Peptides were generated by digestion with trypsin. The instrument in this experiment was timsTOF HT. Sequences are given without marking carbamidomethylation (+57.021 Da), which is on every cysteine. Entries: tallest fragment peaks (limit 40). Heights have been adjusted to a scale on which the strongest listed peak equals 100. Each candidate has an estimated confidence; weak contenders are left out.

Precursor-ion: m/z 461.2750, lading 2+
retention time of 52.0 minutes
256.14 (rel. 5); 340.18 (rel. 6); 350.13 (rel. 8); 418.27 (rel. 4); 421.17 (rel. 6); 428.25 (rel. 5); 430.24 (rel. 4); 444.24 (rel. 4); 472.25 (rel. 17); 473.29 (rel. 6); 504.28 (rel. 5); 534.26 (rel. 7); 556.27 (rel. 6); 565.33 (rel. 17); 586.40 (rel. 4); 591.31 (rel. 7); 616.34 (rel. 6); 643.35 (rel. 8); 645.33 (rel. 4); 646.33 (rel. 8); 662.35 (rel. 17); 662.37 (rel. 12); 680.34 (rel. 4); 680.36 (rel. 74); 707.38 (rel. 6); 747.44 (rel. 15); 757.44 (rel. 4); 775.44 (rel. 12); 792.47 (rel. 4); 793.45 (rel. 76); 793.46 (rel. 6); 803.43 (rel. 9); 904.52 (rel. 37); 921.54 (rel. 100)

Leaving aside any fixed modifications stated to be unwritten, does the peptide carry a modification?
No, nothing to report.

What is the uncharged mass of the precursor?
Mass (neutral) 920.535 Da, computed as (m/z − 1.00728) × 2.

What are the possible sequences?
KLDFSALK - firm

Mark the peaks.
y4: 418.27
y5: 565.33
y6: 680.36
y7: 793.45
b4: 504.28
b5: 591.31
b6: 662.35
b7: 775.44
b3-NH3: 340.18
b6-NH3: 645.33
a7: 747.44
parent: 921.54
internal-DFS: 350.13
internal-DFSA: 421.17

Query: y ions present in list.
y4, y5, y6 and y7.

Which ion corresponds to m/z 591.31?
mz=591.31; ion=b5; description=the first 5 residues (KLDFS), charge 1+